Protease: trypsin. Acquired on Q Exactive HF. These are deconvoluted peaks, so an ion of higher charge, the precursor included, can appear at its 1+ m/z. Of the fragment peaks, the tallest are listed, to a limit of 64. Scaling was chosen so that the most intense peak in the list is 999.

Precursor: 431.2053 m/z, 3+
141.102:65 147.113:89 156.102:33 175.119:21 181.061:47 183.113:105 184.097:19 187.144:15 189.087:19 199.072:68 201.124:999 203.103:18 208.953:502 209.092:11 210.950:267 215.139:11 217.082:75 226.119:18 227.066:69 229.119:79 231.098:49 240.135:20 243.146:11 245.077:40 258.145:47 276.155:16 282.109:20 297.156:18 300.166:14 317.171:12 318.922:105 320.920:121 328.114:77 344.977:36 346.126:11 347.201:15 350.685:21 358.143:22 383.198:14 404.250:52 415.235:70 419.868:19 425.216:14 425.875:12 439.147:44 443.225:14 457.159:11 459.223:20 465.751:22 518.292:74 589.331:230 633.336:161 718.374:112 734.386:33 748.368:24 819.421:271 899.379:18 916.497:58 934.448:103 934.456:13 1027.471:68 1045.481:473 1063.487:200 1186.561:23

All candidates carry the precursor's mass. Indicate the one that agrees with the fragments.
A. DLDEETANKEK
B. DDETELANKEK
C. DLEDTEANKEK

(C)

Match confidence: very strong, 99%
Fragment ions:
147.11 → y(1)
189.09 → DT-CO internal
199.07 → DT-H2O internal
201.12 → a(2)
203.10 → TE-CO internal
217.08 → DT internal
227.07 → ED-H2O internal
229.12 → b(2)
231.10 → TE internal
243.15 → NK internal
245.08 → ED internal
258.15 → y(2)-H2O
276.16 → y(2)
328.11 → EDT-H2O internal
346.13 → EDT internal
350.69 → y(6)-H2O(2+)
404.25 → y(3)
443.23 → EANK internal
518.29 → y(4)
589.33 → y(5)
718.37 → y(6)
819.42 → y(7)
934.45 → y(8)
1045.48 → y(9)-H2O
1063.49 → y(9)